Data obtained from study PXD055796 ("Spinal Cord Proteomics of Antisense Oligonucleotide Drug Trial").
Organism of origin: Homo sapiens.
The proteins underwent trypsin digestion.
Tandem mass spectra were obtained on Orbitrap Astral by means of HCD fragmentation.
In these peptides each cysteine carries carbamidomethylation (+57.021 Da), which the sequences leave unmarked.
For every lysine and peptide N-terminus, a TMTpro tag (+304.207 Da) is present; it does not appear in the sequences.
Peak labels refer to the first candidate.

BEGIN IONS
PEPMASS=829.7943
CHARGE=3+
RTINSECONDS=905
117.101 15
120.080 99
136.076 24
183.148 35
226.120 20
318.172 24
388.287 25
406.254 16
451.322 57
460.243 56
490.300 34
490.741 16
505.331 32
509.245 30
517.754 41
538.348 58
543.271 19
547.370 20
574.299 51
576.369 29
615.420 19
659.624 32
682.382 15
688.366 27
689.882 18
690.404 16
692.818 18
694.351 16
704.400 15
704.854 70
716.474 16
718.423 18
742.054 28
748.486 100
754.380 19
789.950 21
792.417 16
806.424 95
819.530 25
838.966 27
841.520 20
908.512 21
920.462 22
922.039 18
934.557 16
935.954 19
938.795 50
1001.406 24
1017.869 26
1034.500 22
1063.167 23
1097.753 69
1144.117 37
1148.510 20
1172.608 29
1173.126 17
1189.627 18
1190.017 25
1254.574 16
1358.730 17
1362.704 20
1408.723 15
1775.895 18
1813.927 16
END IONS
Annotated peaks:
451.322,y1 +K
538.348,y2 +S
748.486,y4 +PL
819.530,y5 +A
505.331,b2 +SL
576.369,b3 +A
806.424,b5 +DD
920.462,b6 +N
1034.500,b7 +N
1408.723,b10 +LNF
718.423,y10-H2O 2+
120.080,imm(F)
First choice: SLADDNNLNFLFAPLSK
Probability correct: 0.99
Theoretical neutral mass: 2486.3666 Da
Mass error: -2.2 ppm
Share of listed intensity explained: 30%
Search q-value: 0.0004
Protein: Cyclin-Y-like protein 1 (CCNYL1, Q8N7R7)
Location: 300-316
Organism: Homo sapiens
Precursor neutral mass: 2486.361 Da